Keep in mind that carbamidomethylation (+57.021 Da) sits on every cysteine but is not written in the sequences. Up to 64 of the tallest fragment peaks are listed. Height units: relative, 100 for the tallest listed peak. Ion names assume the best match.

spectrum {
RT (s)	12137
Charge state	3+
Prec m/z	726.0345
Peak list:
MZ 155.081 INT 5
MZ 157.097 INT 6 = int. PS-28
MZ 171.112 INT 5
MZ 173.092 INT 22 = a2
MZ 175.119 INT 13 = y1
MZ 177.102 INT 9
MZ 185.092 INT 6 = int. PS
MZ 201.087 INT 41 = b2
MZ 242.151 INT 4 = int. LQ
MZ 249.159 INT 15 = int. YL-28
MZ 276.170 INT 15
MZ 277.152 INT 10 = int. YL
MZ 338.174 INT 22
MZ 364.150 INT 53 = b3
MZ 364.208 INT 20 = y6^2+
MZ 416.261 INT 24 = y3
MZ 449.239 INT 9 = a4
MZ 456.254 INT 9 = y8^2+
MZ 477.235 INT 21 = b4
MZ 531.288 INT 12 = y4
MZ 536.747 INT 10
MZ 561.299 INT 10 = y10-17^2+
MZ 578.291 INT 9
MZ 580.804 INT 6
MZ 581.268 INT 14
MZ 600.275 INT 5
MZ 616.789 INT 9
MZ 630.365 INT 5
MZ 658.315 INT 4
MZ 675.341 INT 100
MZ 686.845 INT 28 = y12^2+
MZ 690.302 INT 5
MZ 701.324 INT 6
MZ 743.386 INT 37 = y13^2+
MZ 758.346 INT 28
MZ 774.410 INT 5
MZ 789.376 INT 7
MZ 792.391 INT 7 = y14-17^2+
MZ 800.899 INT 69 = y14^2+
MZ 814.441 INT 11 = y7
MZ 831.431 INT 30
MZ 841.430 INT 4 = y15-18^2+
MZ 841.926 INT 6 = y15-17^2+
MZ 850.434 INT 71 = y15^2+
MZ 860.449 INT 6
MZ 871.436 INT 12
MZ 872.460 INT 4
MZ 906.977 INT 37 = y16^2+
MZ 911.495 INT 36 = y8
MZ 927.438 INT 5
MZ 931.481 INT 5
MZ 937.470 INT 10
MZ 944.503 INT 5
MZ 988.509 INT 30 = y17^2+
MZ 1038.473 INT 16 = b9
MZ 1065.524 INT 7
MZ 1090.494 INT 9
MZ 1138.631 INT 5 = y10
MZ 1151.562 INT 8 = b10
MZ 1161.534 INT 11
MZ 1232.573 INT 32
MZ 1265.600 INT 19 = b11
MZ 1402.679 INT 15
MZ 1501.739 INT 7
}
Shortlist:
* AEYLVDLPDINPSPVDLQR with a sodium ion in place of a proton (+21.982 Da) (unlocalised) - 0.90

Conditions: Experimental condition: organism: Synechococcus; treatment: cyanophage infection. The digesting enzyme was trypsin. Run on Q Exactive, fragmented with HCD.